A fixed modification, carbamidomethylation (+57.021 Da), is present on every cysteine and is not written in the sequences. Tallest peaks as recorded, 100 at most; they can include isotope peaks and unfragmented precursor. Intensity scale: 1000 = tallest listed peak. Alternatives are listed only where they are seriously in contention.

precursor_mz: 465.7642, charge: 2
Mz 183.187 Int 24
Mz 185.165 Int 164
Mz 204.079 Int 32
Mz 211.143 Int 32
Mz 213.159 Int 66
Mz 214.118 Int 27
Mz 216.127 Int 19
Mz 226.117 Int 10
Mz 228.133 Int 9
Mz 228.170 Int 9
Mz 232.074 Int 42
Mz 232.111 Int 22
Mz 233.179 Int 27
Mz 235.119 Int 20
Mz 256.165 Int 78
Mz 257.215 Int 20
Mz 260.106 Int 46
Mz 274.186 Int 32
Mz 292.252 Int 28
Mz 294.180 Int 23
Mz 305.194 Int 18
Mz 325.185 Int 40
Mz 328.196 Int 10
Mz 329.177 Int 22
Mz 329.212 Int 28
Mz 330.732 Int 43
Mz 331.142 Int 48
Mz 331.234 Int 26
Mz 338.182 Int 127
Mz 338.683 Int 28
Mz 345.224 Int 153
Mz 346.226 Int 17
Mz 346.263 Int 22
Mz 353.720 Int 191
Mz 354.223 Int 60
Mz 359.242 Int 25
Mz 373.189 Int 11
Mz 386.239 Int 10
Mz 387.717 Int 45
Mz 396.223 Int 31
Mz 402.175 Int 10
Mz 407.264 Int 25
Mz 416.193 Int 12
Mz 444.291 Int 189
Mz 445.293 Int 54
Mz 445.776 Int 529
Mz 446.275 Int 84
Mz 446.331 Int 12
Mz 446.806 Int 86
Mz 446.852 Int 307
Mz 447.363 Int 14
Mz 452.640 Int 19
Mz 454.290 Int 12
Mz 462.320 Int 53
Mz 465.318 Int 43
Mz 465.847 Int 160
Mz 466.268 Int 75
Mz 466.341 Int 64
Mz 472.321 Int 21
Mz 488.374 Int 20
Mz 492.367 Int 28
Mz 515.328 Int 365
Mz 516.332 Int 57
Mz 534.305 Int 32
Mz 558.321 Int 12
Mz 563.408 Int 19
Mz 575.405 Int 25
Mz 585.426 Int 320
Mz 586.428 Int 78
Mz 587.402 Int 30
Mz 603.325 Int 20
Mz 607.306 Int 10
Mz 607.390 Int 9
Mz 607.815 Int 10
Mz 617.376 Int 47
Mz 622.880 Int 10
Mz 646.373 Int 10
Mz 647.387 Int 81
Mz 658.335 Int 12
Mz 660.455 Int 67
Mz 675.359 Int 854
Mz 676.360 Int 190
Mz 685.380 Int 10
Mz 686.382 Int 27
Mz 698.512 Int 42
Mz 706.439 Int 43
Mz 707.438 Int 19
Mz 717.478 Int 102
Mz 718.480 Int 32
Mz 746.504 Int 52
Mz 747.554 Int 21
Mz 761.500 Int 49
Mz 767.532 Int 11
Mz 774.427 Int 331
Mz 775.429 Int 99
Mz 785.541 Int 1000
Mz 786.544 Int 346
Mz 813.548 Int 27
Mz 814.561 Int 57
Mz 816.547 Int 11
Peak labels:
  274.186 y2
  345.224 y3
  444.291 y4
  515.328 y5
  675.359 y6
  338.182 y6^2
  774.427 y7
  387.717 y7^2
  256.165 b2
  416.193 b3
  328.196 y3-NH3
  658.335 y6-NH3
  228.170 a2
  331.142 internal VCA
  338.683 y6^2 M+1
  346.226 y3 M+1
  445.293 y4 M+1
  516.332 y5 M+1
  676.360 y6 M+1
  775.429 y7 M+1
Proposed sequence: (carb)-LVCAVAVR
Probability: 99%
Precursor mass error: +2.3 ppm
Cleavages seen: 6 of 7
Protein match: Lipopolysaccharide-responsive and beige-like anchor protein (LRBA, P50851)
Location: 1446-1453
Observed mass: 929.514 Da
Stretches of unproven order: V7-R8

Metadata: Sample: Homo sapiens. Conditions of this sample: strain: BT-474; material: cultured breast cancer cells; extract: full proteome, hydrophilic strong anion exchange fractionation; fraction: 1. The peptides come from proteins digested with trypsin. How were the ions fragmented? By HCD.